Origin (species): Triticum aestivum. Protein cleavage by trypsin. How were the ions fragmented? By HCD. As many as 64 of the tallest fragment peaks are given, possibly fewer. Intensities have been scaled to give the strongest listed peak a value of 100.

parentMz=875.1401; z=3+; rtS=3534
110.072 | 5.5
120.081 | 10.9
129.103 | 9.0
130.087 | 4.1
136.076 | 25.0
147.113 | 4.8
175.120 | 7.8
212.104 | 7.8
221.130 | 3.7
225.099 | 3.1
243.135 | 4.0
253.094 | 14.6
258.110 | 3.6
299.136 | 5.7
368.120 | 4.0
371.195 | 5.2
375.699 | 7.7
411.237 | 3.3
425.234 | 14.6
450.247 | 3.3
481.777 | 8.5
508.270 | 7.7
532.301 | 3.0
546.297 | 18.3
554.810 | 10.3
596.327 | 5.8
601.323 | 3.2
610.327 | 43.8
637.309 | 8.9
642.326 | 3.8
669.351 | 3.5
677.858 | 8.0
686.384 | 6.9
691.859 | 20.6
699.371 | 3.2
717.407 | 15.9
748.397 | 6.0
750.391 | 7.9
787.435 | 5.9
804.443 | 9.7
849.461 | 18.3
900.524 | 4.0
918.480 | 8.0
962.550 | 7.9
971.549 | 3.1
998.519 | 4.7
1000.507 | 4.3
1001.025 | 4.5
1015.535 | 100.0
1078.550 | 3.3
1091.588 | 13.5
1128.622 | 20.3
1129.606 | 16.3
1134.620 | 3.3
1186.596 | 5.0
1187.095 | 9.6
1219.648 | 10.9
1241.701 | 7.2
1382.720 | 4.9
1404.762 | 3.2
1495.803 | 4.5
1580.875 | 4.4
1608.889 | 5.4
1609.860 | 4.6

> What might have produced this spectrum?
- LRDHDLVLEQYLLPNSPGIAGFR	99%

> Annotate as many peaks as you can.
110.07 -> Imm-H; 120.08 -> Imm-F; 136.08 -> Imm-Y; 175.12 -> y1; 212.10 -> PN internal; 225.10 -> DH-CO internal; 243.14 -> LE internal; 253.09 -> DH internal; 258.11 -> EQ internal; 299.14 -> PNS internal; 368.12 -> DHD internal; 371.20 -> LEQ internal; 375.70 -> b6^2+; 425.23 -> b7^2+; 450.25 -> y4; 481.78 -> b8^2+; 508.27 -> y10^2+; 546.30 -> b9^2+; 601.32 -> b10-H2O^2+; 610.33 -> b10^2+; 637.31 -> b5; 691.86 -> b11^2+; 717.41 -> y7; 748.40 -> b12^2+; 750.39 -> b6; 804.44 -> y8; 849.46 -> b7; 918.48 -> y9; 962.55 -> b8; 998.52 -> y10-NH3; 1015.54 -> y10; 1091.59 -> b9; 1128.62 -> y11; 1219.65 -> b10; 1241.70 -> y12; 1382.72 -> b11; 1404.76 -> y13; 1495.80 -> b12; 1580.88 -> a13; 1608.89 -> b13